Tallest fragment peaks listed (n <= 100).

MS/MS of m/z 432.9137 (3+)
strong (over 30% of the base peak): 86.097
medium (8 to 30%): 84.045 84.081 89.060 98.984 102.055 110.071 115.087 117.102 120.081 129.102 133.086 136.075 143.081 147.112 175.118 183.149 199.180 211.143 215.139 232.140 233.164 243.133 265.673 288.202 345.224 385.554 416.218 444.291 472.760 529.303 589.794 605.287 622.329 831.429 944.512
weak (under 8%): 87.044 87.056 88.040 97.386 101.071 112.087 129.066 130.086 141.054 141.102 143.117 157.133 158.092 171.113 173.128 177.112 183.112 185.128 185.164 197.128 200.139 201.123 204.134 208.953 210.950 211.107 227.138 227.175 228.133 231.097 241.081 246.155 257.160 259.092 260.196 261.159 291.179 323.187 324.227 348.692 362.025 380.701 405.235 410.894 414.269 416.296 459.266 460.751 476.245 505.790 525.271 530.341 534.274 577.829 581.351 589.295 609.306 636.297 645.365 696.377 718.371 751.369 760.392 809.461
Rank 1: AAPLLADDNKLR
Certainty: 99%
Other possibilities: n/a
Molecular formula: C56H97N17O18
Calculated mass: 1295.7197 Da
Error: -0.4 ppm
Backbone bonds with an ion: 10 of 11
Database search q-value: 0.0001
Organism: Homo sapiens
Neutral mass: 1295.719 Da
Ions assigned:
mz,ion
175.12,y1
288.20,y2
416.30,y3
530.34,y4
265.67,y4++
645.37,y5
323.19,y5++
760.39,y6
380.70,y6++
831.43,y7
416.22,y7++
944.51,y8
472.76,y8++
529.30,y9++
577.83,y10++
385.55,y10+++
143.08,b2
158.09,y1-NH3
200.14,y3-NH3++
257.16,y4-NH3++
115.09,a2
324.23,int(PLL)
84.08,imm(K-NH3)
86.10,imm(L/I)
87.06,imm(N)
88.04,imm(D)
112.09,imm(R-NH3)

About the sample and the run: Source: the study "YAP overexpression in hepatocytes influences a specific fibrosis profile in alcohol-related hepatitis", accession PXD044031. The sample analysed here came from Homo sapiens. The sample: material: liver tissue; extract: insoluble fraction (RIPA pellet re-extraction). The digest was prepared with trypsin. Instrument used: Q Exactive Plus. Fragmentation used: HCD.